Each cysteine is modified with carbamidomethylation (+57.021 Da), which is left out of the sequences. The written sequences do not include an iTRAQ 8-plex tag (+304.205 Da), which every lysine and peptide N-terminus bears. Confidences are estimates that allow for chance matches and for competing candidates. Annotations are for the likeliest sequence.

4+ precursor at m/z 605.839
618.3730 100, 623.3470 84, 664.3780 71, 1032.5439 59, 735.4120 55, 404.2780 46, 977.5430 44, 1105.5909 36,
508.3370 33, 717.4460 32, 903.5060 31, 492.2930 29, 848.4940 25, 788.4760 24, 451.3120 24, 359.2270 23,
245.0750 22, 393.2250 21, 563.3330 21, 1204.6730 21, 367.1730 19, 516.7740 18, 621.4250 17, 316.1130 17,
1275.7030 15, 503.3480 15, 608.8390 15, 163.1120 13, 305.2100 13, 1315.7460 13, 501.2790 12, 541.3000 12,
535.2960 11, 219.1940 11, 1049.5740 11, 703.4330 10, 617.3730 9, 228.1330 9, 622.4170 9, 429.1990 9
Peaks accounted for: 393.2250 [y3 +FAR] | 492.2930 [y4 +V] | 563.3330 [y5 +A] | 664.3780 [y6 +T] | 735.4120 [y7 +A] | 848.4940 [y8 +L] | 977.5430 [y9 +E] | 1105.5909 [y10 +Q] | 1204.6730 [y11 +V] | 1275.7030 [y12 +A] | 404.2780 [b1 +V] | 503.3480 [b2 +V] | 618.3730 [b3 +D] | 717.4460 [b4 +V] | 788.4760 [b5 +A] | 903.5060 [b6 +D] | 1032.5439 [b7 +E] | 1315.7460 [b10 +IAV] | 228.1330 [internal-VQ] | 245.0750 [internal-DE] | 316.1130 [internal-ADE] | 429.1990 [internal-ADEI] | 305.2100 [whole tag]
Candidates, best first:
- VVDVADEIAVQELATAVFAR [0.99]
PTMs: only the fixed ones | Monoisotopic mass: 2419.3265 Da | Matched intensity: 69% | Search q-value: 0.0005 | Protein match: Uncharacterized protein (PTTT1_LOCUS54637, A0A8J9X900) | Residues: 80-99 | Taxon: Phaeodactylum tricornutum | Measured neutral mass: 2419.327 Da

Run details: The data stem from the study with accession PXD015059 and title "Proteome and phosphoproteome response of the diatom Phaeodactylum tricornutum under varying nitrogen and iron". Sampled organism(s): Phaeodactylum tricornutum. Sample details: material: cells. The enzyme used for digestion was trypsin. The mass spectrometer used for acquisition was LTQ Orbitrap Velos.